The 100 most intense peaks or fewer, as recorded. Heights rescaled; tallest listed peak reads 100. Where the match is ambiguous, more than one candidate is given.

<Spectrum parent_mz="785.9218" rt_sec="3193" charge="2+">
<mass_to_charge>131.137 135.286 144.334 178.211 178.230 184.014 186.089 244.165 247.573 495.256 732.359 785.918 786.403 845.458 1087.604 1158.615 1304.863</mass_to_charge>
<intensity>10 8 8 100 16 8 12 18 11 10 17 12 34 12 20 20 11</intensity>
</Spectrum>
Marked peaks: 244.165 -> y2 +PK | 732.359 -> y6 | 845.458 -> y7 +I | 1087.604 -> y8 +K[+114.0429] | 1158.615 -> y9 +A | 186.089 -> b2 +GQ | 785.918 -> precursor(2+)
Interpretation: GQNLAK[+114.0429]ITQQMPK 99%
Chemical formula: C66H115N21O21S | Monoisotopic mass: 1569.8297 Da | Error: -0.4 ppm | Matched intensity: 34% | Backbone bonds with an ion: 6 of 12 | Protein: Vigilin (HDLBP, Q00341) | Taxon: Homo sapiens | Observed mass: 1569.829 Da | Order not shown by the fragments: G1-Q2, N3-L4, T8-M11, P12-K13

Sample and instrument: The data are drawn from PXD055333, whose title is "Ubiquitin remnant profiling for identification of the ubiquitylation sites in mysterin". The sample under study is from Homo sapiens. HEK293T lysates trypsin-digested; K-ε-GG ubiquitin remnant peptides enriched (PTMScan kit); EASY-nLC 1200 C18 120-min gradient; Orbitrap Fusion Lumos DDA, HCD 30%. Recorded for this sample: strain: HEK293T; material: cells; genotype: mysterin RING finger mutant (H4014N) overexpression; extract: K-ε-GG ubiquitin remnant peptide enrichment. The digest was prepared with trypsin. Instrument and fragmentation method: Orbitrap Fusion Lumos, HCD.